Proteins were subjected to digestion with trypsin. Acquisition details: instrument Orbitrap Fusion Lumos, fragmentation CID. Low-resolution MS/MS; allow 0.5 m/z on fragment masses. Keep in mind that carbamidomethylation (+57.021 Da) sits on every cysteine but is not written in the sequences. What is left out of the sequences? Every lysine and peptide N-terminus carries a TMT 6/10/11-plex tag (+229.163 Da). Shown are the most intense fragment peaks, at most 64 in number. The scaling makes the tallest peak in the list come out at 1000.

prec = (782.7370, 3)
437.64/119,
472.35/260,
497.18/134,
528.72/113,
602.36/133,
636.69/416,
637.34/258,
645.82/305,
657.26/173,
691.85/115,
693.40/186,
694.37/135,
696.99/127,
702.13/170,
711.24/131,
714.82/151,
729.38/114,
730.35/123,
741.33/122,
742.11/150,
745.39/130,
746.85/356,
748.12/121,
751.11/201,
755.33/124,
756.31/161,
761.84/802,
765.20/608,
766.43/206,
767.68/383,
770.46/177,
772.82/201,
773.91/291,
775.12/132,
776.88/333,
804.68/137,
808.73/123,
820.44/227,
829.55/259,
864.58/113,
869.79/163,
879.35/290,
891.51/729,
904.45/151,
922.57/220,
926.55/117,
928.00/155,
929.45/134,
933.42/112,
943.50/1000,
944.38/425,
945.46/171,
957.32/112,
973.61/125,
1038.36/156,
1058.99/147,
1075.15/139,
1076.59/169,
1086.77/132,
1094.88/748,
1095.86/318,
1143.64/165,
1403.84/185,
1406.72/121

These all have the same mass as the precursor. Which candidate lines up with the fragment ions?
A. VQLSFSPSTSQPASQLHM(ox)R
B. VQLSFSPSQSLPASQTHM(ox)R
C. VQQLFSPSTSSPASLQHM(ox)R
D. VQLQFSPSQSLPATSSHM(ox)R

Option: B; peptide: VQLSFSPSQSLPASQTHM(ox)R. Compare the matched b and y ions: 7 for A, 13 for B, 3 for C and 3 for D.

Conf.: 99%
What each peak is: 943.50 (y8), 472.35 (y8 2+), 528.72 (y9 2+), 1143.64 (y10), 636.69 (y11 2+), 657.26 (b4), 804.68 (b5), 891.51 (b6), 602.36 (b9 2+), 645.82 (b10 2+), 1403.84 (b11), 751.11 (b12 2+), 1086.77 (b18 2+), 926.55 (y8-NH3), 742.11 (b12-H2O 2+), 776.88 (prec-H2O 3+), 944.38 (y8 isotope)